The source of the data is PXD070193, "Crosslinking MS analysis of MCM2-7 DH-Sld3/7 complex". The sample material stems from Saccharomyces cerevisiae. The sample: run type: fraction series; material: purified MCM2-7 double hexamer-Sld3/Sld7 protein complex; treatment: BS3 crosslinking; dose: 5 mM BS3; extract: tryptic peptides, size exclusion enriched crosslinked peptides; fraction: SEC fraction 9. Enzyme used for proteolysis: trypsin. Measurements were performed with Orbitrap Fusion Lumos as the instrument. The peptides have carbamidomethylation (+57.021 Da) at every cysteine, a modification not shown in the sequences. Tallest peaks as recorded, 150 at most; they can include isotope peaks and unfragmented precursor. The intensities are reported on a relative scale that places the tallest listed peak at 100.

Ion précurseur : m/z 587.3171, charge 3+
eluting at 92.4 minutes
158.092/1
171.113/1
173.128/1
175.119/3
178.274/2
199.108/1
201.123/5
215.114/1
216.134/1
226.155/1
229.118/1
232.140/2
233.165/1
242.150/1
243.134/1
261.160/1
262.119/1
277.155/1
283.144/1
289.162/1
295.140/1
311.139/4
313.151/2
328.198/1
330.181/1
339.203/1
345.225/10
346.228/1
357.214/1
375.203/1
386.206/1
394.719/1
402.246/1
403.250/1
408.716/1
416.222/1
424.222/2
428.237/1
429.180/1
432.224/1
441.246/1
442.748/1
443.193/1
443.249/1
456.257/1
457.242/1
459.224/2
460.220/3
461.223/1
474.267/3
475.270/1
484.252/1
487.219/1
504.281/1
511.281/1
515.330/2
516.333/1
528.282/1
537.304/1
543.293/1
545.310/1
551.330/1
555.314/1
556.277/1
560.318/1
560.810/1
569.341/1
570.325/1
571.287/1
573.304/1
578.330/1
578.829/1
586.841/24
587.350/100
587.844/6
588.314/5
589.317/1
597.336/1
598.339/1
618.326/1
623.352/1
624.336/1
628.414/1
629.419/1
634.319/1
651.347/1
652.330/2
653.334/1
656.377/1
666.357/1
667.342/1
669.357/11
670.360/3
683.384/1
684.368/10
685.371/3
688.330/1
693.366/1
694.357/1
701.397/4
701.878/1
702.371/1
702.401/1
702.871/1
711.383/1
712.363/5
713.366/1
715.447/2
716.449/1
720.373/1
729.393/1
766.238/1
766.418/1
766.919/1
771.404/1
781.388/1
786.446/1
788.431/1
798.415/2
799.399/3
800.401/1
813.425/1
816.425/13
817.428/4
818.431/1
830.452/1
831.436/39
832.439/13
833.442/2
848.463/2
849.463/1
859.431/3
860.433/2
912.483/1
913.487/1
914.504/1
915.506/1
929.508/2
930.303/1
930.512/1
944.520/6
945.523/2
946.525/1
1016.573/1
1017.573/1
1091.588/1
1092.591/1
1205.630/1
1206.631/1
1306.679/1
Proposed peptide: DIKPTNFLFN[Ammonia-loss]LELGR (leaning, 70%)
Neutral mass: 1758.929 Da
Marked peaks: 158.092 y1-NH3 | 171.113 internal LG | 175.119 y1 | 199.108 internal PT | 201.123 a2 | 215.114 y2-NH3 | 226.155 internal KP | 229.118 b2 | 232.140 y2 | 233.165 internal FL-CO | 243.134 internal LE | 261.160 internal FL | 262.119 internal NF | 295.140 internal PTN-H2O | 313.151 internal PTN | 328.198 y3-NH3 | 339.203 b3-H2O | 345.225 y3 | 346.228 y3 isotope | 357.214 b3 | 375.203 internal NFL | 408.716 b7^2 | 416.222 y7^2 | 441.246 internal KPTN | 456.257 y4-H2O | 457.242 y4-NH3 | 460.220 internal PTNF | 461.223 internal PTNF isotope | 474.267 y4 | 475.270 y4 isotope | 487.219 internal FN[Ammonia-loss]LE | 511.281 y13^3 | 537.304 b5-H2O | 555.314 b5 | 569.341 y5-H2O | 570.325 y5-NH3 | 573.304 internal PTNFL | 651.347 b6-H2O | 652.330 b6-NH3 | 653.334 b6-NH3 isotope | 666.357 y6-H2O | 667.342 y6-NH3 | 669.357 b6 | 670.360 b6 isotope | 684.368 y6 | 685.371 y6 isotope | 693.366 y12-H2O^2 | 702.371 y12^2 | 702.871 y12^2 isotope | 720.373 internal PTNFLF | 766.418 y13^2 | 766.919 y13^2 isotope | 788.431 a7 | 798.415 b7-H2O | 799.399 b7-NH3 | 800.401 b7-NH3 isotope | 813.425 y7-H2O | 816.425 b7 | 817.428 b7 isotope | 818.431 b7 2nd isotope | 831.436 y7 | 832.439 y7 isotope | 833.442 y7 2nd isotope | 912.483 b8-NH3 | 913.487 b8-NH3 isotope | 929.508 b8 | 930.512 b8 isotope | 944.520 y8 | 945.523 y8 isotope | 946.525 y8 2nd isotope | 1091.588 y9 | 1092.591 y9 isotope | 1205.630 y10 | 1206.631 y10 isotope | 1306.679 y11